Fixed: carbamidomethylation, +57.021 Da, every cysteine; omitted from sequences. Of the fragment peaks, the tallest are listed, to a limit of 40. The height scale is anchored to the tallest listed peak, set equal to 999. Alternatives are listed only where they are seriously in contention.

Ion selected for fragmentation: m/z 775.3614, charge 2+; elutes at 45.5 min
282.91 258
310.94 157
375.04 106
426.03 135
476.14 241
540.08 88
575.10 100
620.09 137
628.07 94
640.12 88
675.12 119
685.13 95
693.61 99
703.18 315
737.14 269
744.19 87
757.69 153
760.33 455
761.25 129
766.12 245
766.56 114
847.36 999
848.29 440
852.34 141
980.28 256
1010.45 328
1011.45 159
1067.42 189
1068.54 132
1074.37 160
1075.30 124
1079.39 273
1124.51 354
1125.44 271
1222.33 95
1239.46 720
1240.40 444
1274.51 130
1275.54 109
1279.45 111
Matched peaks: 847.36 y8; 1239.46 y12; 760.33 y7; 1240.40 y12 iso1; 848.29 y8 iso1; 1124.51 y11; 1010.45 y9; 703.18 b6; 1125.44 y11 iso1; 282.91 a2; 766.12 prec-18(2+); 476.14 y4; 1067.42 y10; 1074.37 b10; 1011.45 y9 iso1; 310.94 b2; 426.03 b3; 1068.54 y10 iso1; 1274.51 b12; 761.25 y7 iso1; 1075.30 b10 iso1; 675.12 a6; 1275.54 b12 iso1; 375.04 y3; 685.13 b6-18; 540.08 b5
Proposed sequence: YFDGGYSGQVTVEK
Match probability: 99%
Modifications: none
Chemical formula: C70H100N16O24
Precursor mass error: -0.9 ppm
Intensity explained: 77%
Cleavages seen: 9 of 13
Measured neutral mass: 1548.708 Da
Stretches of unproven order: Y1-F2, G8-V10, E13-K14

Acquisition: Biological source: Rhizobium cf. leguminosarum. enzyme=trypsin. Instrument = LTQ Orbitrap Elite; fragmentation = CID. Fragment m/z values are accurate only to about 0.5.